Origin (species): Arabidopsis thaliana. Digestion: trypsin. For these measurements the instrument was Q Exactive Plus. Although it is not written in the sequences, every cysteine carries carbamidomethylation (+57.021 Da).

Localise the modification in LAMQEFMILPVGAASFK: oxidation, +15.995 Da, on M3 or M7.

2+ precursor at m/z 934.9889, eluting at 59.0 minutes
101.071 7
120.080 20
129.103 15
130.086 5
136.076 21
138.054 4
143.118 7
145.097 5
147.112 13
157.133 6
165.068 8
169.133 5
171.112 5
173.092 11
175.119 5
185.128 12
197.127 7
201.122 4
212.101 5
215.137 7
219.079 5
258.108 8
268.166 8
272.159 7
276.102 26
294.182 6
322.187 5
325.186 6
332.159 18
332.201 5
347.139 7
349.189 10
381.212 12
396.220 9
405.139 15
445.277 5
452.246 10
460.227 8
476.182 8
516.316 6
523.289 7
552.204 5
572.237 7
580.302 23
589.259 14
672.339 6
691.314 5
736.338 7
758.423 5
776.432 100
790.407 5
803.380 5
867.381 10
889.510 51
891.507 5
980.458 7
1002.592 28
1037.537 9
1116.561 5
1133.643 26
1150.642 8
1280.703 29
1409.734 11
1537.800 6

Answer: M3 (LAM[Oxidation]QEFMILPVGAASFK). Take b3 at 332.159, y11 at 1133.643 and y12 at 1280.703: this evidence fits M3 and not M7.

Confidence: 99%
Annotation:
- 101.071: Imm-Q
- 120.080: Imm-F
- 129.103: y1-H2O
- 130.086: y1-NH3
- 147.112: y1
- 157.133: a2
- 169.133: internal PV-CO
- 185.128: b2
- 197.127: internal PV
- 219.079: internal AM[Oxidation]
- 258.108: internal QE
- 268.166: b3-CH4SO
- 276.102: internal M[Oxidation]Q
- 294.182: y2
- 325.186: internal PVGA
- 332.159: b3
- 347.139: internal AM[Oxidation]Q
- 381.212: y3
- 396.220: b4-CH4SO
- 405.139: internal M[Oxidation]QE
- 452.246: y4
- 460.227: b4
- 476.182: internal AM[Oxidation]QE
- 523.289: y5
- 572.237: b5-NH3
- 580.302: y6
- 589.259: b5
- 736.338: b6
- 758.423: y8-H2O
- 776.432: y8
- 867.381: b7
- 889.510: y9
- 980.458: b8
- 1002.592: y10
- 1133.643: y11
- 1280.703: y12
- 1409.734: y13
- 1537.800: y14